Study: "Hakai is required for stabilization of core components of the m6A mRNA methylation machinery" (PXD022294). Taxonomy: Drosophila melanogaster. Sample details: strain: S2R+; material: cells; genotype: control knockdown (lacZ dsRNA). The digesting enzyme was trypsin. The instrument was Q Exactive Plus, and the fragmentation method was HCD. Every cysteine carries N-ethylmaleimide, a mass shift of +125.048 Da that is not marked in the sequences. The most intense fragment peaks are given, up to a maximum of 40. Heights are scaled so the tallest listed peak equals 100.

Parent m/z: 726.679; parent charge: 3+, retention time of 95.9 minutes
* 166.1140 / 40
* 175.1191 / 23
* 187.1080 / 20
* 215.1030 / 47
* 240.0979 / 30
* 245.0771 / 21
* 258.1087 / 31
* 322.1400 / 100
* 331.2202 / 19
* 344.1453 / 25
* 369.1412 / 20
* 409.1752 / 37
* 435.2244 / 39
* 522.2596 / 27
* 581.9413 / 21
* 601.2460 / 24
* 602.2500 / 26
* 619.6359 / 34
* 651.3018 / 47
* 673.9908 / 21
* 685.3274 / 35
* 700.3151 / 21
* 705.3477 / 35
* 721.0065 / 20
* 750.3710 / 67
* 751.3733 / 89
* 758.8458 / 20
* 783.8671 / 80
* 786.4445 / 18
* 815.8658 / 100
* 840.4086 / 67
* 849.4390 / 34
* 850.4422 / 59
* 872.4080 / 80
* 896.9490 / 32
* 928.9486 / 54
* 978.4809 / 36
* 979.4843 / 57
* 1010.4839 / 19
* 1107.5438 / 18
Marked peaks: y1 175.1191 | y2 331.2202 | y2 2+ 166.1140 | y11 2+ 685.3274 | y12 2+ 758.8458 | y13 2+ 815.8658 | y14 2+ 872.4080 | y15 2+ 928.9486 | y15 3+ 619.6359 | y16 2+ 1010.4839 | y16 3+ 673.9908 | b3 322.1400 | b4 435.2244 | y13-CH4SO 2+ 783.8671 | y14-CH4SO 2+ 840.4086 | y15-CH4SO 2+ 896.9490 | precursor-CH4SO 3+ 705.3477 | precursor-NH3 3+ 721.0065
Sequence: TGYLINM[+15.9949]HSNEVLDEDRR
Assignment confidence: fairly high, 90%
PTMs: oxidation on M7
Formula: C90H144N28O33S
Calculated monoisotopic mass: 2177.0171 Da
Matched intensity: 51%
Backbone bonds with an ion: 8 of 17
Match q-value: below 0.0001
Precursor neutral mass: 2177.015 Da
Order not shown by the fragments: T1-G2, H8-D16
Probably mixed in: VDEQEVVEIM[+15.9949]DK (2+), giving b2 215.1030 | b3 344.1453 | y3 409.1752 | y4 522.2596 | b5 601.2460 | y5 651.3018 | b6 700.3151 | y6 750.3710 | y7 849.4390 | y8 978.4809